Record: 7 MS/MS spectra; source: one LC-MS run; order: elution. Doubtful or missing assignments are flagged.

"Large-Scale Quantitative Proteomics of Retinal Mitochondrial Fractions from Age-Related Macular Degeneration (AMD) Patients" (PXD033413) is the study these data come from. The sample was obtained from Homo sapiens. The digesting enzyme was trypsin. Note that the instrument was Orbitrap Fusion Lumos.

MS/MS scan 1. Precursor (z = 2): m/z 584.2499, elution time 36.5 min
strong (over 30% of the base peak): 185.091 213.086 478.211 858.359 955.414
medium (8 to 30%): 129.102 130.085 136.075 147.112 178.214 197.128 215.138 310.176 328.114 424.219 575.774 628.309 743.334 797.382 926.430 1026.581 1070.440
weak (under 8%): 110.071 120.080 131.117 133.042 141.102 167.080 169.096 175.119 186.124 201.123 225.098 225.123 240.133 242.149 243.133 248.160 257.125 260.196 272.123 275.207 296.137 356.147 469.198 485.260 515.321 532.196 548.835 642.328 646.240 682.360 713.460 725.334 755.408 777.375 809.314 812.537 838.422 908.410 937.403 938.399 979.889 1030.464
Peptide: unassigned
Neutral mass: 1166.485 Da

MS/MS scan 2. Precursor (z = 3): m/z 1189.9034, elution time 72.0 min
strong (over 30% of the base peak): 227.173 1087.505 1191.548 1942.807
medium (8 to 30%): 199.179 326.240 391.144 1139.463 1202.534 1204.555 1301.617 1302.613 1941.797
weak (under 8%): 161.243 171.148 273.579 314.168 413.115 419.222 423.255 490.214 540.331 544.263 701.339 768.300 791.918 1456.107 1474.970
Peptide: unknown
Neutral mass: 3566.688 Da

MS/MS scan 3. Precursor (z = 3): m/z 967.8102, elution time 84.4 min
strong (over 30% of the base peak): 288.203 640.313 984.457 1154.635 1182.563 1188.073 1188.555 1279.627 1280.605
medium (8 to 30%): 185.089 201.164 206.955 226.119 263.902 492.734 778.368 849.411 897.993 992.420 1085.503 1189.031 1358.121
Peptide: LLTPNPGYGTQAGPSPAPPTPPEEEDLR (60%)
Neutral mass: 2900.409 Da
Fragment assignments:
y11 2+: 640.31
y11: 1279.63
y8: 984.46
y10: 1182.56
y2: 288.20
y8 2+: 492.73
int(AGP): 226.12
y9: 1085.50

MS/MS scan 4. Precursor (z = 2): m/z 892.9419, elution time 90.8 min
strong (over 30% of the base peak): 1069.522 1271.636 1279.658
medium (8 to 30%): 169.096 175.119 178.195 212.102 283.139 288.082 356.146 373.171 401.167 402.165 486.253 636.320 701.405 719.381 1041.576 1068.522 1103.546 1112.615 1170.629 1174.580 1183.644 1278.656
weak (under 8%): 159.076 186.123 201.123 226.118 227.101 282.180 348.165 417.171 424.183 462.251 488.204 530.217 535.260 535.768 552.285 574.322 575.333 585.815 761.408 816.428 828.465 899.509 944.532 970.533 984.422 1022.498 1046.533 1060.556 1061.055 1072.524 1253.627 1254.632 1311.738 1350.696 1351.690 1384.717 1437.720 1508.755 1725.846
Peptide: GDDLLPAGTEDYIHIR (99%)
Modifications: none | Bond coverage: 9 of 15 | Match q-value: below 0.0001 | Neutral mass: 1783.869 Da | Order not shown by the fragments: G1-D3, T9-E10, Y12-I15
Fragment assignments:
y11: 1271.64
b3: 288.08
a4: 373.17
y11 2+: 636.32
b4: 401.17
y9: 1103.55
y5: 701.41
y1: 175.12
y10: 1174.58
y11-H2O iso1: 1254.63
int(LPA): 282.18
y11-H2O: 1253.63
y6: 816.43
y8: 1046.53
y12: 1384.72
int(PAG): 226.12

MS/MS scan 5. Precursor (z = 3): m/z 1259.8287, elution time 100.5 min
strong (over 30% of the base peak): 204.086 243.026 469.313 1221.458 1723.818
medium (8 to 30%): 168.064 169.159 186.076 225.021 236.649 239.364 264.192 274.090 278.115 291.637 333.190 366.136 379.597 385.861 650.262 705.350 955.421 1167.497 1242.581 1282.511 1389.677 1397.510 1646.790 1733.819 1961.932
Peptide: unidentified
Neutral mass: 3776.464 Da

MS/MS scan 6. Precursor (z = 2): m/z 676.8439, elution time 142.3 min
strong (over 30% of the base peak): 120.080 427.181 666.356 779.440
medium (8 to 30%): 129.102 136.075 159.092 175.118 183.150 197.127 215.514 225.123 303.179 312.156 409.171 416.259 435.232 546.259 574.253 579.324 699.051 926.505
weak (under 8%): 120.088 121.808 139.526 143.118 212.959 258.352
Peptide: unassigned
Neutral mass: 1351.673 Da

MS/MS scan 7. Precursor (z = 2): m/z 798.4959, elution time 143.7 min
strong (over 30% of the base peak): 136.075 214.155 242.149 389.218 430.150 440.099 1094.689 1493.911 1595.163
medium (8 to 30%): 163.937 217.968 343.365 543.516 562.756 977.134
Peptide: QIFIPILQGLALAAK (60%)
Neutral mass: 1594.977 Da
Fragment assignments:
y11: 1094.69
b3: 389.22
b2: 242.15
a2: 214.16